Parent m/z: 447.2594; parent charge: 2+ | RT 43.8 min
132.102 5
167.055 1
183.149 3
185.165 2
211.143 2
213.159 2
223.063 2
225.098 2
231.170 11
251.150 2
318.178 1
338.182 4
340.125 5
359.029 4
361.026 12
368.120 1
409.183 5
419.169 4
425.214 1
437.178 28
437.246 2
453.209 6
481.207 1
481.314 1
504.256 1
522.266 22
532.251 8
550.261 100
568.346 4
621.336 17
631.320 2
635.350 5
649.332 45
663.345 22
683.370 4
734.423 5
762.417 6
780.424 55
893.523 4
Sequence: IPDSHIVL (confidence 0.99)
Molecular formula: C41H68N10O12; Intensity explained: 85%; Species: Homo sapiens; Order taken from the database: none
Fragment matches:
- b5, 550.261
- y7, 780.424
- internal PDSHIV, 649.332
- internal PDSH, 437.178
- a5, 522.266
- b6, 663.345
- y2, 231.170
- b5-H2O, 532.251
- internal DSHI, 453.209
- b7, 762.417
- internal DSH, 340.125
- y1, 132.102
- a7, 734.423
- a6, 635.350
- y6, 683.370
- internal SHI, 338.182
- y5, 568.346
- a2, 183.149
- internal HI, 251.150
- internal SH, 225.098
- y2-H2O, 213.159
- b2, 211.143
- y4, 481.314

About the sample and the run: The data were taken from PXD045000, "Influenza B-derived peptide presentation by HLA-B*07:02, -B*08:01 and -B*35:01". The analysed material came from Homo sapiens. Sample details: strain: C1R.B*07:02; material: B-lymphoblastoid cells; genotype: transfected with HLA-B*07:02; treatment: uninfected; extract: HLA class I peptides immunopurified with W6/32 antibody; fraction: pool 8. No protease step here; the peptides were measured undigested. Spectra from Q Exactive.